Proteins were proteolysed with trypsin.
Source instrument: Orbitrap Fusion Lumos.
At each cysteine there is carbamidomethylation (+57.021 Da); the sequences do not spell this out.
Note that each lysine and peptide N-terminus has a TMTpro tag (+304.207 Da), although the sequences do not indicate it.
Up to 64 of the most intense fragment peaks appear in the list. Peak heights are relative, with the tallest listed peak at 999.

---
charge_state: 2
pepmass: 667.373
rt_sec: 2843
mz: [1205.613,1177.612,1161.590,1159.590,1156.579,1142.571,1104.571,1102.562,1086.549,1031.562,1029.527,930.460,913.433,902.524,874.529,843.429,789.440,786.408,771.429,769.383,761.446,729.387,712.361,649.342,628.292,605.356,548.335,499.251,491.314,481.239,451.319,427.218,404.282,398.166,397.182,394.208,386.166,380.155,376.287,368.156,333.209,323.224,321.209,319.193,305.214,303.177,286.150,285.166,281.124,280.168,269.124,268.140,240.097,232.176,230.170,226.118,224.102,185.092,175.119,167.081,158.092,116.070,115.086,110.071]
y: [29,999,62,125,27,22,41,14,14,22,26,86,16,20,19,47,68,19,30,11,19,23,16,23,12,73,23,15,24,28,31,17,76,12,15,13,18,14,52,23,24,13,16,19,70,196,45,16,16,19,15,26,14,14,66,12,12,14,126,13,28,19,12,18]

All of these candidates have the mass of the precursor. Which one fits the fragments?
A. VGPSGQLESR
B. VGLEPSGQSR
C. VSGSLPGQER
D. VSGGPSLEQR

D, that is, VSGGPSLEQR. Compare the matched b and y ions: 3 for A, 3 for B, 8 for C and 13 for D.

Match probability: 0.99
What each peak is: 175.12: y(1), 303.18: y(2), 729.39: y(6), 786.41: y(7), 843.43: y(8), 930.46: y(9), 404.28: b(1), 491.31: b(2), 548.34: b(3), 605.36: b(4), 789.44: b(6), 902.52: b(7), 1031.56: b(8), 158.09: y(1)-NH3, 285.17: y(2)-H2O, 286.15: y(2)-NH3, 712.36: y(6)-NH3, 769.38: y(7)-NH3, 913.43: y(9)-NH3, 771.43: b(6)-H2O, 376.29: a(1), 761.45: a(6), 874.53: a(7), 427.22: internal PSLE, 305.21: tag ion